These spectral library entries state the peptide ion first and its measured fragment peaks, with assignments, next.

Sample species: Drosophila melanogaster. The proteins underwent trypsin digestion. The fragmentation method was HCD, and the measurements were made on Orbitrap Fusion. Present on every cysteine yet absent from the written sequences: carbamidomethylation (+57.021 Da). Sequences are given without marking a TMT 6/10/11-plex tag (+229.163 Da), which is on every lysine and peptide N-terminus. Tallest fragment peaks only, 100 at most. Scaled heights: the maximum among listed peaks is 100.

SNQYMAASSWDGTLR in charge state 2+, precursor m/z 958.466
110.0712; 4%
112.0869; 7% (imm R-17)
115.0866; 5%
136.0756; 9% (imm Y)
138.0546; 6%
151.9170; 3%
156.0603; 3%
158.0922; 6% (y1-17)
159.0915; 8% (imm W)
161.3976; 3%
169.1328; 4%
173.1496; 6%
175.1187; 41% (y1)
175.1566; 6%
176.1595; 12%
176.1655; 3%
183.1494; 6%
186.1530; 4%
188.1595; 8%
198.0495; 3%
204.6757; 3%
211.1437; 7%
217.3587; 3%
222.8615; 3%
227.9566; 17%
227.9671; 7%
229.1663; 3%
230.1698; 100% (intact tag)
247.1966; 4%
248.1800; 4%
268.6228; 3%
270.1086; 4%
271.1760; 4% (y2-17)
288.2027; 4% (y2)
291.6334; 3%
301.2080; 5%
301.2437; 8%
303.2089; 3%
329.2384; 11%
342.2143; 3%
345.1968; 5%
349.2438; 13%
358.2289; 4%
376.2754; 9%
377.2381; 33%
426.4183; 3%
431.2453; 7% (b2)
446.2717; 35% (y4)
447.3136; 16%
457.2975; 5%
462.3259; 7%
487.2709; 8%
490.3208; 15%
528.3384; 3%
531.3099; 6% (a3)
532.8116; 3%
544.3289; 5%
546.3813; 11%
559.3046; 11% (b3)
561.3617; 4%
569.3773; 8%
571.7853; 8%
601.3403; 4%
643.3980; 4%
675.4230; 7%
676.3857; 10%
682.4597; 18%
694.3703; 7% (a4)
722.3652; 13% (b4)
751.8405; 9%
758.4227; 24%
774.3834; 5%
786.4179; 8%
791.4125; 14%
797.4898; 7%
838.4854; 6%
853.4064; 10% (b5)
857.4557; 12%
871.5097; 7%
901.4978; 3%
918.4363; 4%
924.4429; 8% (b6)
949.5221; 4%
949.9483; 5% (precursor-17^2)
976.4876; 6%
992.4774; 5% (y9)
1063.5189; 7% (y10)
1096.4264; 10%
1124.6115; 5%
1125.6204; 6%
1142.5656; 4%
1197.5984; 4%
1237.5343; 3%
1357.6165; 5% (y12)
1369.6492; 5%
1370.6499; 6%
1426.7083; 4%
1757.8960; 13%
1758.8055; 10%
1761.7817; 4%
Certainty: 99%

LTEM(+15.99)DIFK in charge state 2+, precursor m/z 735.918
110.0712; 4%
120.0807; 16% (imm F)
124.0868; 17%
136.0756; 2%
147.1125; 3%
156.0768; 1%
159.0914; 4%
171.0758; 1%
173.1493; 2%
175.1187; 3%
176.1590; 2%
186.1526; 3%
188.1595; 3%
225.1230; 2%
229.1662; 1%
230.1694; 45% (intact tag)
231.0972; 2%
240.1337; 1%
243.1338; 1%
258.1444; 3%
273.2112; 6%
288.2354; 1%
301.2426; 2%
315.2586; 12% (a1)
338.1823; 2%
343.2536; 15% (b1)
359.2126; 2%
360.2566; 2%
365.2176; 1%
365.2382; 2%
376.2752; 15% (y1)
393.2330; 4%
400.2757; 2%
416.3071; 2% (a2)
429.1606; 1%
442.2469; 7%
444.3017; 8% (b2)
470.7579; 8%
472.2965; 2%
487.3442; 2%
490.2857; 1%
513.3009; 2%
523.3440; 14% (y2)
527.3007; 2%
527.8021; 3%
545.3494; 10% (a3)
573.3445; 9% (b3)
578.3510; 1%
591.3706; 3%
600.3551; 6%
603.3686; 2%
625.3587; 1%
636.4282; 17% (y3)
653.8907; 1%
656.3802; 3% (b4-64)
660.9000; 7%
667.9080; 3%
673.4090; 1%
679.3757; 2%
681.9034; 3%
694.9130; 5%
699.3878; 1%
703.9182; 100% (precursor-64^2)
705.4551; 2%
716.4141; 1%
717.3974; 7%
728.4073; 4%
732.4121; 7%
747.4223; 2%
750.4135; 1%
751.4550; 8% (y4)
771.4084; 28% (b5-64)
777.4349; 1%
786.4919; 1%
834.4923; 9% (y5-64)
835.4084; 4% (b5)
856.4965; 2%
865.4969; 2%
884.4925; 9% (b6-64)
937.5198; 1%
945.5248; 1%
948.4946; 1% (b6)
963.5338; 6% (y6-64)
989.5416; 1%
1003.5664; 2%
1031.5596; 7% (b7-64)
1049.5693; 3%
1064.5818; 13% (y7-64)
1128.5796; 1% (y7)
1177.6682; 6%
1230.6931; 2%
1231.6810; 2%
1233.7025; 1%
1234.6901; 2%
1248.7042; 23%
1251.7118; 11%
1252.7094; 15%
1297.6840; 1%
1312.7021; 2%
1316.7046; 2%
Certainty: 99%

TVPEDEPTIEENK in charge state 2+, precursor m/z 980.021
136.5232; 3%
138.0549; 5%
141.8312; 3%
162.5888; 3%
173.1491; 7%
175.1187; 5%
175.1560; 6%
176.1596; 12%
186.1526; 4%
188.1592; 4%
199.1074; 5% (int PT)
217.0510; 3%
227.1026; 4% (int PE)
227.9603; 20%
230.1698; 88% (intact tag)
287.1913; 14%
303.2220; 18% (a1)
313.2068; 9%
314.3633; 3%
330.2334; 5%
331.2174; 100% (b1)
342.1290; 14% (int PED)
358.2657; 5% (y1-18)
376.2745; 15% (y1)
386.2600; 6%
399.3524; 3%
402.2909; 39% (a2)
412.2752; 11% (b2-18)
429.2838; 3%
430.2860; 75% (b2)
467.5514; 3%
471.1724; 12% (int PEDE)
473.2935; 5% (y2-17)
490.3174; 24% (y2)
491.4546; 4%
619.3609; 24% (y3)
651.2601; 6%
656.3812; 8% (b4)
684.3168; 4% (int PTIEEN)
699.4266; 5%
730.3915; 4% (y4-18)
743.8513; 3%
748.4028; 33% (y4)
771.4073; 44% (b5)
861.4858; 13% (y5)
872.4600; 7% (a6)
900.4542; 16% (b6)
962.5376; 6% (y6)
971.0162; 5% (precursor-18^2)
1059.5867; 42% (y7)
1098.5566; 6% (b8)
1129.9331; 4%
1170.6165; 13% (y8-18)
1188.6302; 24% (y8)
1211.6393; 4% (b9)
1303.6539; 8% (y9)
1334.2201; 4%
1340.6765; 6% (b10)
1346.6475; 3%
1432.6975; 5% (y10)
1486.7112; 4%
1491.1926; 4%
1511.7408; 8% (y11-18)
1529.7533; 57% (y11)
1580.6368; 3%
1783.8730; 4%
1800.8801; 9%
1801.9066; 11%
1803.8734; 5%
1804.9016; 7%
Certainty: 99%